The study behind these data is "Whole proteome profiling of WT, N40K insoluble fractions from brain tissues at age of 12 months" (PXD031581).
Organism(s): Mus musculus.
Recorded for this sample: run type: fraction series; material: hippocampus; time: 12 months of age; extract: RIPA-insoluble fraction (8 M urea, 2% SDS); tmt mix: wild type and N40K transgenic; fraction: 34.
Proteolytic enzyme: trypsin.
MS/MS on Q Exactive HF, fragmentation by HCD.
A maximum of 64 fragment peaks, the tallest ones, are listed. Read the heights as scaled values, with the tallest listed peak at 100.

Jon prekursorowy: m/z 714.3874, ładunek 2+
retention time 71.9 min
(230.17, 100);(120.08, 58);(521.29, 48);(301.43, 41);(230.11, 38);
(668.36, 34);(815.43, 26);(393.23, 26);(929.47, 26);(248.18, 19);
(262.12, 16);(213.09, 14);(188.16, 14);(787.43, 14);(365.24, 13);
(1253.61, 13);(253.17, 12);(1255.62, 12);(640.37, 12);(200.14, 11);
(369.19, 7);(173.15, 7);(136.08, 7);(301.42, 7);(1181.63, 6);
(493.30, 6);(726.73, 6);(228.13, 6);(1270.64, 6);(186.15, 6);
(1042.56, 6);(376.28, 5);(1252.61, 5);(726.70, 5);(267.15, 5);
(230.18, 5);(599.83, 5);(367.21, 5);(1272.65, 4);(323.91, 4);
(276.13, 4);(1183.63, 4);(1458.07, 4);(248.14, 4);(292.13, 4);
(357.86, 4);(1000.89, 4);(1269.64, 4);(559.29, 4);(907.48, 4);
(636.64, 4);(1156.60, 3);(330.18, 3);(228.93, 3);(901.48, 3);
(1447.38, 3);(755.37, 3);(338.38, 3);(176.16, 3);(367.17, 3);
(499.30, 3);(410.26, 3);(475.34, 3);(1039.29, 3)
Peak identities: y2 (230.11), y4 (499.30), y7 (907.48), b1 (393.23), b2 (521.29), b3 (668.36), b4 (815.43), b5 (929.47), b6 (1042.56), b7++ (599.83), y2-NH3 (213.09), y3-NH3 (369.19), b7-NH3 (1181.63), a1 (365.24), a2 (493.30), a3 (640.37), a4 (787.43), a5 (901.48), internal-NL-CO (200.14), internal-NL (228.13), internal-QF-CO (248.14), internal-FN (262.12), internal-QF (276.13), Imm-F (120.08), Imm-Y (136.08), intact tag (230.17)
Interpretation: (+229.16)-YQFFNLRPN
Confidence: 99%
PTMs: a TMT 6/10/11-plex tag on the N-terminus; Elemental formula: C65[13C]4H99N16[15N]O16; Theoretical neutral mass: 1426.7560 Da; Mass error: +3.0 ppm; Bonds covered: 7 of 8; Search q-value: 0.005; From protein: RIMS-binding protein 2 (Rimbp2, Q80U40); Position in protein: 453-461; Species: Mus musculus; Residues whose order the peaks leave open: P8-N9